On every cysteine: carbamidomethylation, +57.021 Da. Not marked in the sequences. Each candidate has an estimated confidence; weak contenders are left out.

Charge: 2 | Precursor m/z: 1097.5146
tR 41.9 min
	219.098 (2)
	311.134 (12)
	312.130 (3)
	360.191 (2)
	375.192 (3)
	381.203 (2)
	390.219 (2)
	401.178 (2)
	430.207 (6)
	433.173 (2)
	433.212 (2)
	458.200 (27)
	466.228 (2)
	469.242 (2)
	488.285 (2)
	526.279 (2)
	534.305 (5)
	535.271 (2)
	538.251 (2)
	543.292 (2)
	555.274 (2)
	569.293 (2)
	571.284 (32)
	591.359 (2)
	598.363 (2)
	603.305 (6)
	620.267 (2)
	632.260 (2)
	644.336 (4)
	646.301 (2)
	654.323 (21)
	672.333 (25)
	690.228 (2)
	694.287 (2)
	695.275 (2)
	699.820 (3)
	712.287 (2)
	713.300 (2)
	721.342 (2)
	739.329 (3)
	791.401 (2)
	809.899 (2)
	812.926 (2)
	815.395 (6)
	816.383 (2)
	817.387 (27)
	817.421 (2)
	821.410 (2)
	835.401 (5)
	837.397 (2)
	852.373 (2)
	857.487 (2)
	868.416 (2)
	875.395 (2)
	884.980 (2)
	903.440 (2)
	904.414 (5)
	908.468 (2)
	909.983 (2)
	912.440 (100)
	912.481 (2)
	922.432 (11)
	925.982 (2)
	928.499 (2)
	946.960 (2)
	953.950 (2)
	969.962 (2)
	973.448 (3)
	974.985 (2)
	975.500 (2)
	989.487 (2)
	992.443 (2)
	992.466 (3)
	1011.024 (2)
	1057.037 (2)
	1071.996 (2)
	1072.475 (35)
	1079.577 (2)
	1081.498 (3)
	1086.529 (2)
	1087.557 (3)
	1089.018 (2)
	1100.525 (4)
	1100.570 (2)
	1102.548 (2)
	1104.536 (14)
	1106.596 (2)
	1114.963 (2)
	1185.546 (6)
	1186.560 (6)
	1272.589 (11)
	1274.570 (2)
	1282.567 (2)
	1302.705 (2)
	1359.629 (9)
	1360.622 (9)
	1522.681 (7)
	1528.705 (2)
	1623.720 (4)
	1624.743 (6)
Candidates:
1. [Gln->pyro-Glu]-QAGAFLTYSSLCPPDDLAER	almost certain, 99%
Calculated monoisotopic mass: 2193.0048 Da | Share of listed intensity explained: 74% | Cleavages seen: 13 of 19 | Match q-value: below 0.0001 | Organism: Mus musculus | Neutral mass: 2193.015 Da
Fragment annotation: 311.134: b4 | 375.192: y3 | 430.207: a5 | 458.200: b5 | 488.285: y4 | 538.251: int. PPDDL | 543.292: a6 | 571.284: b6 | 603.305: y5 | 644.336: a7 | 654.323: b7-H2O | 672.333: b7 | 815.395: y7 | 817.387: b8-H2O | 835.401: b8 | 904.414: b9-H2O | 912.440: y8 | 922.432: b9 | 992.443: b10-NH3 | 1072.475: y9 | 1104.536: b11-H2O | 1185.546: y10 | 1186.560: y10 M+1 | 1272.589: y11 | 1282.567: b12 | 1359.629: y12 | 1360.622: y12 M+1 | 1522.681: y13 | 1623.720: y14

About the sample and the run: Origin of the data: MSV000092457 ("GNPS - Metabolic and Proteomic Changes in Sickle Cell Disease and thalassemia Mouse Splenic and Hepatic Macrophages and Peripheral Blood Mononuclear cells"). This sample is of Mus musculus origin. Recorded for this sample: material: spleen macrophages; health: beta-thalassemia; genotype: Hbbth3/+ (heterozygous beta1/beta2 globin deletion). The peptides come from proteins digested with trypsin. Run on timsTOF Pro 2.